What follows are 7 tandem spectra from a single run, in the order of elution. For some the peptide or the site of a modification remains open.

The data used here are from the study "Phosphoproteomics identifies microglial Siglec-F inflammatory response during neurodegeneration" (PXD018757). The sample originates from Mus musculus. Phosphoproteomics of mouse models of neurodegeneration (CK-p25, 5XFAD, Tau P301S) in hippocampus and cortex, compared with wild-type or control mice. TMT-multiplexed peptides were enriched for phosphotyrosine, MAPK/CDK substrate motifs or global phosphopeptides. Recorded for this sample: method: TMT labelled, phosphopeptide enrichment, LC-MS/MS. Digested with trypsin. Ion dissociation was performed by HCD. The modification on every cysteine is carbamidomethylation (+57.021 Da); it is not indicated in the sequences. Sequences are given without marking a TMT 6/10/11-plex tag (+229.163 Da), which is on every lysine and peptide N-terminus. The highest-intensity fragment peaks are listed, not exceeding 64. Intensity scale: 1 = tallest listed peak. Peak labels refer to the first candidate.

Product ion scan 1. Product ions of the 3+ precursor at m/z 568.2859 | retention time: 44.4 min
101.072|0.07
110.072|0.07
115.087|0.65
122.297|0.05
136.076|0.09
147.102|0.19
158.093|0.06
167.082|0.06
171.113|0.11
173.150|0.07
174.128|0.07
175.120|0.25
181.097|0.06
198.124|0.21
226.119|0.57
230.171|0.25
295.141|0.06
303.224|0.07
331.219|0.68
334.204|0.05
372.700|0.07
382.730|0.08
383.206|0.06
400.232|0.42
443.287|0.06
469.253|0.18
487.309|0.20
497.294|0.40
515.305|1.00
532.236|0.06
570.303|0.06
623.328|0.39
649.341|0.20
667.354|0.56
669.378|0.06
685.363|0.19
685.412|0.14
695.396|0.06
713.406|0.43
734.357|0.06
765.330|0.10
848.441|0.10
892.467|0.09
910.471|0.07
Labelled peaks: 175.12: y1 | 400.23: y3 | 765.33: y6 | 331.22: b1 | 515.31: b3 | 713.41: b5 | 158.09: y1-NH3 | 383.21: y3-NH3 | 469.25: y4-H3PO4 | 570.30: y5-H3PO4 | 667.35: y6-H3PO4 | 892.47: y8-H3PO4 | 497.29: b3-H2O | 695.40: b5-H2O | 303.22: a1 | 487.31: a3 | 685.41: a5 | 198.12: int. PQ-CO | 226.12: int. PQ | 101.07: imm Q | 230.17: tag ion
Proposed peptide: TPSPTPQPTS[Phospho]PQR (confidence 98%)
Mods: phosphorylation on S10

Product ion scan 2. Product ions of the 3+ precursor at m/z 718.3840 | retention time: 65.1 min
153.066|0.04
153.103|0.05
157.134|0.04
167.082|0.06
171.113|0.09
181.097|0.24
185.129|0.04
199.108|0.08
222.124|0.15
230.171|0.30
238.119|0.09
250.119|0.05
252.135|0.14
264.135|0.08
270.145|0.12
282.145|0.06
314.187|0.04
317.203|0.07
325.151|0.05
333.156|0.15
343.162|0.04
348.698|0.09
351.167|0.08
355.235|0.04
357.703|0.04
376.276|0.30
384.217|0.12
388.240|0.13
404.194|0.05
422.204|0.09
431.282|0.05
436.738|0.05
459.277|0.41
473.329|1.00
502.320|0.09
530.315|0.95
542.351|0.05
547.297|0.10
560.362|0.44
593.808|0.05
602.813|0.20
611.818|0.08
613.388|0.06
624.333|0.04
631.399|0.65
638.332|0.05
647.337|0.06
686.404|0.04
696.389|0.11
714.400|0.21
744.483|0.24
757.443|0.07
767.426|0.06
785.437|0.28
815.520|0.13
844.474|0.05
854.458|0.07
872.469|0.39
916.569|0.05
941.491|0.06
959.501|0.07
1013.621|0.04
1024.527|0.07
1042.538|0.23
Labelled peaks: 376.28: y1 | 473.33: y2 | 560.36: y3 | 631.40: y4 | 744.48: y5 | 815.52: y6 | 916.57: y7 | 1013.62: y8 | 317.20: b1 | 388.24: b2 | 459.28: b3 | 530.32: b4 | 714.40: b6 | 785.44: b7 | 872.47: b8 | 959.50: b9 | 542.35: y3-H2O | 613.39: y4-H2O | 696.39: b6-H2O | 767.43: b7-H2O | 854.46: b8-H2O | 941.49: b9-H2O | 1042.54: b10-H3PO4 | 431.28: a3 | 502.32: a4 | 686.40: a6 | 757.44: a7 | 844.47: a8 | 157.13: int. AI-CO | 171.11: int. PT-CO | 181.10: int. PT-H2O | 185.13: int. AI | 199.11: int. PT | 252.14: int. PTA-H2O | 270.15: int. PTA | 343.16: int. PSAS | 230.17: tag ion
Proposed peptide: SAAAPSASST[Phospho]PTAIASPK (confidence 98%)
Mods: phosphorylation on T10

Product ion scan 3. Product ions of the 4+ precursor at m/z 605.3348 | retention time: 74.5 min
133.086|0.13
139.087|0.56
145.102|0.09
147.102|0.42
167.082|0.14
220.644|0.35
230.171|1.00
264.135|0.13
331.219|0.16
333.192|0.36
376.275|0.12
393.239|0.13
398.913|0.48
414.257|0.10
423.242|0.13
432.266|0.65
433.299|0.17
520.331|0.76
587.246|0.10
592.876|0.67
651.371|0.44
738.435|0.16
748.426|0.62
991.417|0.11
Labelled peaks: 376.28: y1 | 433.30: y2 | 520.33: y3 | 651.37: y4 | 748.43: y5 | 423.24: y6^2 | 331.22: b1 | 432.27: b2 | 414.26: b2-H2O | 738.44: b10-H3PO4^2 | 230.17: tag ion
Proposed peptide: TTPPTQKPPS[Phospho]PPMSGK (confidence 70%); else TTPPT[Phospho]QKPPSPPMSGK (confidence 25%)

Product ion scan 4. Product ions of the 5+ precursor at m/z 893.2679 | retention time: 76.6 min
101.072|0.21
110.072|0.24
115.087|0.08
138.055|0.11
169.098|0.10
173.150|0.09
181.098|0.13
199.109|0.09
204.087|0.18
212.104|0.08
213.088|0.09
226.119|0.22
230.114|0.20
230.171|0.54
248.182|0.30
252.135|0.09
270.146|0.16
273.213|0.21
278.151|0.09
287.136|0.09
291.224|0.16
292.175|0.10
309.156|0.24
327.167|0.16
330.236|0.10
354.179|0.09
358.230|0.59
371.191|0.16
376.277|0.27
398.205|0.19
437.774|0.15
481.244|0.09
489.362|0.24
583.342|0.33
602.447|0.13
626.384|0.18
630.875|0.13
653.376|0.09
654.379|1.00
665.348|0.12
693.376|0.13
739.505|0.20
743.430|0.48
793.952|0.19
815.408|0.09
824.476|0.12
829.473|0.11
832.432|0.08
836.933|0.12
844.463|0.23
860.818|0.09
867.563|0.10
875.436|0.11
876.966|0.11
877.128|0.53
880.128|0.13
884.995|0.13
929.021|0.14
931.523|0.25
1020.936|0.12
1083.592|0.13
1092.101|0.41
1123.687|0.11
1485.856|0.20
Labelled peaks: 376.28: y1 | 489.36: y2 | 602.45: y3 | 739.51: y4 | 867.56: y5 | 1123.69: y7 | 630.88: y8^2 | 1485.86: y10 | 743.43: y10^2 | 793.95: y11^2 | 829.47: y12^2 | 929.02: y14^2 | 1092.10: y17^2 | 358.23: b1 | 583.34: b3 | 654.38: b4 | 885.00: y13-NH3^2 | 1083.59: y17-NH3^2 | 931.52: b7-H3PO4 | 330.24: a1 | 626.38: a4 | 169.10: int. AP | 181.10: int. TP-H2O | 199.11: int. TP | 212.10: int. QT-H2O | 226.12: int. PQ | 230.11: int. QT | 252.14: int. TPA-H2O | 270.15: int. TPA | 287.14: int. TQG | 309.16: int. QTP-H2O | 327.17: int. QTP | 354.18: int. PQQ | 371.19: int. TPAT | 398.21: int. QTPA | 101.07: imm Q | 110.07: imm H | 230.17: tag ion
Proposed peptide: QPQAPPT[Phospho]PQQTPATQTQGLPTQAQATPQHQQQHLLK (confidence 80%); else QPQAPPTPQQT[Phospho]PATQTQGLPTQAQATPQHQQQHLLK (confidence 10%)

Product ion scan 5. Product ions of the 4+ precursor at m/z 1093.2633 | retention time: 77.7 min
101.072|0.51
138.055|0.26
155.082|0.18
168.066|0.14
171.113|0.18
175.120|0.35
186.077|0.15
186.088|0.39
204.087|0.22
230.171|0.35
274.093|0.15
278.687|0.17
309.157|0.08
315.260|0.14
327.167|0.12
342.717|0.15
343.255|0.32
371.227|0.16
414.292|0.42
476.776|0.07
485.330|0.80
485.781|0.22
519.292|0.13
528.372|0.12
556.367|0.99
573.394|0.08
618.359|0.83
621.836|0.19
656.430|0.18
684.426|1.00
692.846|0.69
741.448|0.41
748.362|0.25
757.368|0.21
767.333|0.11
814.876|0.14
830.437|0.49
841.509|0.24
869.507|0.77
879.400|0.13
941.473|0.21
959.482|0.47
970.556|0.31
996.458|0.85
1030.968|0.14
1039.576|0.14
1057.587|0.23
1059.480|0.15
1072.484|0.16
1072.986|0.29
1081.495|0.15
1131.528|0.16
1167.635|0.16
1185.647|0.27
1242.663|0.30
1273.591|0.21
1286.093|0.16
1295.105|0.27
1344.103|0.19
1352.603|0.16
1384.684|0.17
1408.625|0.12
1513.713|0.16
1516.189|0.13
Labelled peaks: 175.12: y1 | 519.29: y5 | 618.36: y6 | 830.44: y8 | 959.48: y9 | 1131.53: y11 | 1384.68: y13 | 692.85: y13^2 | 757.37: y14^2 | 814.88: y15^2 | 879.40: y16^2 | 996.46: y18^2 | 343.26: b1 | 414.29: b2 | 485.33: b3 | 556.37: b4 | 684.43: b5 | 741.45: b6 | 869.51: b7 | 970.56: b8 | 1057.59: b9 | 1185.65: b10 | 1242.66: b11 | 941.47: y9-H2O | 748.36: y14-H2O^2 | 1030.97: y19-H3PO4^2 | 1081.50: y20-H3PO4^2 | 1295.11: y25-H3PO4^2 | 1352.60: y26-H3PO4^2 | 1039.58: b9-H2O | 1167.64: b10-H2O | 315.26: a1 | 528.37: a4 | 656.43: a5 | 841.51: a7 | 155.08: int. GP | 171.11: int. VA | 186.09: int. QG | 309.16: int. PTQ-H2O | 327.17: int. PTQ | 101.07: imm Q | 230.17: tag ion
Proposed peptide: LAAAQGQTSQGPTQDGGALETS[Phospho]PHEDEPRGDEPDVASVSR (confidence 95%)
Mods: phosphorylation on S22

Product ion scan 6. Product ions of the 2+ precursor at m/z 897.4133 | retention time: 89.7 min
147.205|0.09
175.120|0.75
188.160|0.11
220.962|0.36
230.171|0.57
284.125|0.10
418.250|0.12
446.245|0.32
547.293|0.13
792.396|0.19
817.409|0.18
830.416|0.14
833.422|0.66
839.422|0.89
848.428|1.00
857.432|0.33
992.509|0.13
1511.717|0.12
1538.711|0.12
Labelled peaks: 175.12: y1 | 446.25: b2 | 547.29: b3 | 792.40: b6 | 992.51: b8 | 418.25: a2 | 848.43: precursor-H3PO4^2 | 230.17: tag ion
Proposed peptide: SETGSTISMS[Phospho]SLER (confidence 45%); else SETGSTISMSS[Phospho]LER (confidence 40%)

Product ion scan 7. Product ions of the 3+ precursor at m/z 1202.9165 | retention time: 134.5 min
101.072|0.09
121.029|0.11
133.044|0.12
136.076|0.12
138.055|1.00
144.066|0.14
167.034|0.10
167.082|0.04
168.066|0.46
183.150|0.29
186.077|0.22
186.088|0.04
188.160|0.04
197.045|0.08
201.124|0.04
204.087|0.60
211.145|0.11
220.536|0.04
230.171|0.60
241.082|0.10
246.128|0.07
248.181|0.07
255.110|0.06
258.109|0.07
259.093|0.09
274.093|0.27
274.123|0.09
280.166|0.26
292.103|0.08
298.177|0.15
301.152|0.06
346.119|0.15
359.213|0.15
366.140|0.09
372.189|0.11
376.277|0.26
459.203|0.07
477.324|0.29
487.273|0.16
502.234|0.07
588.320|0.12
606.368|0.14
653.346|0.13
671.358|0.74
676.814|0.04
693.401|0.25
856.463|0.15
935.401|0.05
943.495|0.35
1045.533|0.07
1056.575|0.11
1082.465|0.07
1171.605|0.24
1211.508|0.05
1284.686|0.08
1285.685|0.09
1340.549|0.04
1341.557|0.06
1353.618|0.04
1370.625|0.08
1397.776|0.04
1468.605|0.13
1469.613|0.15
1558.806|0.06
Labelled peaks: 376.28: y1 | 477.32: y2 | 606.37: y3 | 693.40: y4 | 856.46: y5 | 943.50: y6 | 1056.58: y7 | 1171.61: y8 | 1284.69: y9 | 1397.78: y10 | 359.21: b1 | 487.27: b2 | 588.32: b3 | 1082.47: b7 | 1211.51: b8 | 1340.55: b9 | 1468.61: b10 | 671.36: b4-H3PO4 | 935.40: b6-H2O | 1370.63: b10-H3PO4 | 280.17: int. PIS-H2O | 298.18: int. PIS | 301.15: int. SVN | 346.12: int. NAC | 372.19: int. SVNA | 459.20: int. NACL | 502.23: int. CLID | 101.07: imm Q | 133.04: imm C(cam) | 136.08: imm Y | 230.17: tag ion | 1285.69: y9 M+1 | 1341.56: b9 M+1 | 1469.61: b10 M+1
Proposed peptide: EQTT[Phospho]PSEEEQPISVNACLIDISYSETK (confidence 95%)
Mods: phosphorylation on T4